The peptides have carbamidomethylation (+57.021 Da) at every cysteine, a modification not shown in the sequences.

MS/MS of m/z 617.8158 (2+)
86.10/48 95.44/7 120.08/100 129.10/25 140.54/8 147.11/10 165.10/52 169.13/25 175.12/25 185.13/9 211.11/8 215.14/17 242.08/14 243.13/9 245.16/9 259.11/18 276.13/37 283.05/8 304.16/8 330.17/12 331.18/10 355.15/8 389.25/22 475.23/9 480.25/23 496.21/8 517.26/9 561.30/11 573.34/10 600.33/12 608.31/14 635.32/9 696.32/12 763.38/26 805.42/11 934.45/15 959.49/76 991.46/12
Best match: FQPVQQCTVK (confidence 0.90)
PTMs: only the fixed ones
Elemental formula: C54H87N15O16S
Monoisotopic mass: 1233.6176 Da
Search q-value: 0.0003
From protein: 7,8-dihydroneopterin aldolase (BATR1942_19000, A0ABN3ZGK9)
Organism: Bacillus atrophaeus
Residues the ladder does not order: F1-Q2, P3-V4, Q6-V9
Annotation:
147.11  y1
635.32  y5
763.38  y6
959.49  y8
480.25  y8 2+
276.13  b2
129.10  y1-H2O
259.11  b2-NH3
120.08  Imm-F

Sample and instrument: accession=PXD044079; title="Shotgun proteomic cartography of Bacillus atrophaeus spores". The sample derives from Bacillus atrophaeus ATCC 9372. The enzyme used for digestion was trypsin. MS/MS acquired on Q Exactive HF.